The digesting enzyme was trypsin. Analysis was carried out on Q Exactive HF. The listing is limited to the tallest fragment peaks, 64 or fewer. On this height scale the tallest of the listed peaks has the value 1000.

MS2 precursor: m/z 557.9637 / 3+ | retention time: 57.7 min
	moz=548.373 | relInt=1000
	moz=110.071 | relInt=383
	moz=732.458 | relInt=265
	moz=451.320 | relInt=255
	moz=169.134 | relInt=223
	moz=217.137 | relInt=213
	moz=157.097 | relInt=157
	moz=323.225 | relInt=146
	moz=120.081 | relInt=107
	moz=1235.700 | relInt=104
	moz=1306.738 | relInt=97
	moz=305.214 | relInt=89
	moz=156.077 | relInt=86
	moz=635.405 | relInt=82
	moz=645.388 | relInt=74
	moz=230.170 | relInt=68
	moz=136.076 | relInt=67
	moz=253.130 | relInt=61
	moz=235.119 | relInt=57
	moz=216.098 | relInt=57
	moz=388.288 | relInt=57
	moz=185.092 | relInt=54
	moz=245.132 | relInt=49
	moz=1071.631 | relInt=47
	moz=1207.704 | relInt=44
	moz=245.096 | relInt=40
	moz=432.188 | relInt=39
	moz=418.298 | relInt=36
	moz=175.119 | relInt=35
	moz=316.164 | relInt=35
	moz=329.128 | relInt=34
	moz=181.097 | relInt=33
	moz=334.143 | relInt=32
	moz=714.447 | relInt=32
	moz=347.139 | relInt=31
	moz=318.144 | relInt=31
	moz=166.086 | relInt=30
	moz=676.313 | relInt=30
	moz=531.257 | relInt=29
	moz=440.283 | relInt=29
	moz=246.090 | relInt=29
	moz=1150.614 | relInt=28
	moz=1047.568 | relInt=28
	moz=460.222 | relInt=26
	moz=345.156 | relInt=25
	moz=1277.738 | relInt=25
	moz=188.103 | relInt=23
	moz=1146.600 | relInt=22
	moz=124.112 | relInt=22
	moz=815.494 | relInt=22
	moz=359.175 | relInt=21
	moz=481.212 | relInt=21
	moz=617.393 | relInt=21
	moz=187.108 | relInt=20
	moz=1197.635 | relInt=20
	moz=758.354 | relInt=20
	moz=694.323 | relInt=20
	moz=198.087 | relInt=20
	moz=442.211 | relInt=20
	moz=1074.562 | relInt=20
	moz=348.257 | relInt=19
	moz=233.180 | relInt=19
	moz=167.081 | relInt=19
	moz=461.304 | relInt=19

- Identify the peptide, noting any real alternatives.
  IMNTFSVM(ox)PSPK(tmtpro), confident, 99%

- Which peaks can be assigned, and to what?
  {"imm. F": 120.08, "internal PS-CO": 157.10, "internal PS-H2O": 167.08, "internal PS": 185.09, "internal SV": 187.11, "internal NT-CO": 188.10, "internal NT-H2O": 198.09, "internal NT": 216.10, "a2": 217.14, "internal M(ox)P": 245.10, "b2": 245.13, "internal MN": 246.09, "whole tag": 305.21, "internal MNT-H2O": 329.13, "internal SVM(ox)": 334.14, "internal MNT": 347.14, "b3": 359.18, "b4-H2O": 442.21, "y1": 451.32, "b4": 460.22, "internal FSVM(ox)": 481.21, "y2": 548.37, "y3-H2O": 617.39, "y3": 635.41, "b6-H2O": 676.31, "b6": 694.32, "y4-H2O": 714.45, "y4": 732.46, "y5-CH4SO": 815.49}